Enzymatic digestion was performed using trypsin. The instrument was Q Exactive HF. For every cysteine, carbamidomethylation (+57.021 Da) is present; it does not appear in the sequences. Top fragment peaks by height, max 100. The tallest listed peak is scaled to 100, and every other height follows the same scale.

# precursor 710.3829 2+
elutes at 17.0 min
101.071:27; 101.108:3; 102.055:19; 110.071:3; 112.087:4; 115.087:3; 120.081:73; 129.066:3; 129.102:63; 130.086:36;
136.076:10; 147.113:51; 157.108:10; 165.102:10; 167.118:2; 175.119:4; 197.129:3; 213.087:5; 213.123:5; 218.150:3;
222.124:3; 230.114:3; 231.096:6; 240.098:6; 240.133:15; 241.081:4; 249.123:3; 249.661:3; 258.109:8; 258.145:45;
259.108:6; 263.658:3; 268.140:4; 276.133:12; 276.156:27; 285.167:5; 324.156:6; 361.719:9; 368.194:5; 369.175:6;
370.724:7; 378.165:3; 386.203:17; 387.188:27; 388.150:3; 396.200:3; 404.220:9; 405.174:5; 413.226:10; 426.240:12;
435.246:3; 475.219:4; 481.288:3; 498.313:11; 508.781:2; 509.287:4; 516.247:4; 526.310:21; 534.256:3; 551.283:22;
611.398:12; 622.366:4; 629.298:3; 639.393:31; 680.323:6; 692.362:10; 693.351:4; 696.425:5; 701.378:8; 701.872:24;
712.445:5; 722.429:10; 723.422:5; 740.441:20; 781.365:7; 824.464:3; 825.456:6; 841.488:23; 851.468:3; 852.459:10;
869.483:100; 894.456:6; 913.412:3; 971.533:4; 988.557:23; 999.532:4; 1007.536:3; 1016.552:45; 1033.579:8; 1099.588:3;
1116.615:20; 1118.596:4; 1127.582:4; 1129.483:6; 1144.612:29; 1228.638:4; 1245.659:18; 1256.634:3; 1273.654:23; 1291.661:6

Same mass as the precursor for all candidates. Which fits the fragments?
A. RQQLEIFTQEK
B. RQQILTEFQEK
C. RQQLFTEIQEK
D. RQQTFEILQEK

B.

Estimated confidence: 99%
Annotation: 101.071: Imm-Q, 101.108: Imm-K, 102.055: Imm-E, 112.087: Imm-R-NH3, 120.081: Imm-F, 129.102: y1-H2O, 130.086: y1-NH3, 147.113: y1, 213.087: int(TE-H2O), 230.114: int(QE-CO), 231.096: int(TE), 240.098: int(QE-H2O), 258.109: int(QE), 258.145: y2-H2O, 268.140: b2-NH3, 276.133: int(FQ), 276.156: y2, 285.167: b2, 361.719: b6-H2O++, 370.724: b6++, 378.165: int(TEF), 386.203: y3-H2O, 387.188: y3-NH3, 396.200: b3-NH3, 405.174: int(EFQ), 413.226: b3, 426.240: b7-H2O++, 435.246: b7++, 498.313: a4, 508.781: b8++, 509.287: b4-NH3, 526.310: b4, 534.256: y4-NH3, 551.283: y4, 611.398: a5, 622.366: b5-NH3, 639.393: b5, 680.323: y5, 701.378: parent-H2O++, 701.872: parent-NH3++, 712.445: a6, 722.429: b6-H2O, 740.441: b6, 781.365: y6, 841.488: a7, 851.468: b7-H2O, 852.459: b7-NH3, 869.483: b7, 894.456: y7, 988.557: a8, 999.532: b8-NH3, 1007.536: y8, 1016.552: b8, 1116.615: a9, 1127.582: b9-NH3, 1144.612: b9, 1245.659: a10, 1256.634: b10-NH3, 1273.654: b10